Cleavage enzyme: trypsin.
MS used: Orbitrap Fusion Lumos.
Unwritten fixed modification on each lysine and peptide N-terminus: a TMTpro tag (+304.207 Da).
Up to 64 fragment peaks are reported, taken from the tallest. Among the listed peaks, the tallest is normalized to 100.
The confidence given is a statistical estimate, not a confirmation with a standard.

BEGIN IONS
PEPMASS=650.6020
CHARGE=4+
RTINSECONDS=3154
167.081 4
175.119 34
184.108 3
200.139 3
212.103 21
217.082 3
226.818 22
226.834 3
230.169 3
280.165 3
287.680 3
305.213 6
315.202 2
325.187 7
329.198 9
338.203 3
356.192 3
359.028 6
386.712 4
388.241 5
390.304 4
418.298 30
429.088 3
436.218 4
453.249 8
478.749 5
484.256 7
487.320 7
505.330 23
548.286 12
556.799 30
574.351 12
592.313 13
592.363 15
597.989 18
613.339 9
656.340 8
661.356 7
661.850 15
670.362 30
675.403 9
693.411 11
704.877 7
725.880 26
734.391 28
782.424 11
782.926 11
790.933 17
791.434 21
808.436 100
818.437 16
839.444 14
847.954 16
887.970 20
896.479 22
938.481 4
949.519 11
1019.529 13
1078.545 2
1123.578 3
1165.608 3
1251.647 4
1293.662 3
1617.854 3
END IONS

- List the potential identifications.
  LSSTDPNLQNIPVRNEEGRR (confidence 99%)

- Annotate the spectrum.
  175.119 y1, 184.108 internal PN-CO, 212.103 internal PN, 217.082 internal TD, 305.213 intact tag, 325.187 internal PNL, 356.192 internal NLQ, 388.241 y3, 390.304 a1, 418.298 b1, 487.320 b2-H2O, 505.330 b2, 548.286 y9-NH3^2+, 556.799 y9^2+, 574.351 b3-H2O, 592.363 b3, 597.989 y15^3+, 613.339 y10^2+, 661.356 y11-H2O^2+, 661.850 y11-NH3^2+, 670.362 y11^2+, 675.403 b4-H2O, 693.411 b4, 725.880 y12-NH3^2+, 734.391 y12^2+, 782.424 y13-NH3^2+, 782.926 y13-NH3^2+ iso1, 790.933 y13^2+, 791.434 y13^2+ iso1, 808.436 b5, 839.444 y14-NH3^2+, 847.954 y14^2+, 887.970 y15-NH3^2+, 896.479 y15^2+, 1019.529 b7

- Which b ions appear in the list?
  b1, b2, b3, b4, b5 and b7.